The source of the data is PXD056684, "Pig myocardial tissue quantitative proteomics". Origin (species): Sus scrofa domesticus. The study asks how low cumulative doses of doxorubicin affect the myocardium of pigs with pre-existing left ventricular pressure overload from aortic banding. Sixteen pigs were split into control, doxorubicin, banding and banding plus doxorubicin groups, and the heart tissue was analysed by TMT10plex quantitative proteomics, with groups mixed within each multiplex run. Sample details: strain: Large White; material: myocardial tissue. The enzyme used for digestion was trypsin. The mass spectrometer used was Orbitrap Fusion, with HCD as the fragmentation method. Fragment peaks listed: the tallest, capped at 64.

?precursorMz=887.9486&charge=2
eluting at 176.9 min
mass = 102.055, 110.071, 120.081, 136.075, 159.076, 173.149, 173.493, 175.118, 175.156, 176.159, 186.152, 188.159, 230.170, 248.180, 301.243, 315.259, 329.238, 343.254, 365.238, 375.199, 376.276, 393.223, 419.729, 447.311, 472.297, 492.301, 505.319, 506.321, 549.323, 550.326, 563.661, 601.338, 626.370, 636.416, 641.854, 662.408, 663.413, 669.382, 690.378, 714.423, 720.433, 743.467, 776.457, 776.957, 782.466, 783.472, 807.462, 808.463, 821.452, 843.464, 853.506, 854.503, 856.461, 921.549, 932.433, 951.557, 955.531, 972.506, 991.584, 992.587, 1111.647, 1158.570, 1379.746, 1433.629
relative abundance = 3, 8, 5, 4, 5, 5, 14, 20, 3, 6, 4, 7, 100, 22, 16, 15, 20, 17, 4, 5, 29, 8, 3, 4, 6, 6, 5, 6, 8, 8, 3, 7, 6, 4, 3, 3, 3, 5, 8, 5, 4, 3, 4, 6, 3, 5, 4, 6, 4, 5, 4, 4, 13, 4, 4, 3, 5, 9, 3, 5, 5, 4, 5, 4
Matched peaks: 230.170 = whole tag, 175.118 = y1, 343.254 = b1, 315.259 = a1, 972.506 = b6, 601.338 = b3, 472.297 = b2, 375.199 = y3, 843.464 = b5, 714.423 = b4, 1158.570 = b7, 932.433 = y7, 102.055 = imm E
Best match: [TMT6plex]-IEELEEE[Carbamidomethyl]IEAER (prob. 45%); [TMT6plex]-IEELEEE[Carbamidomethyl]LEAER (prob. 45%)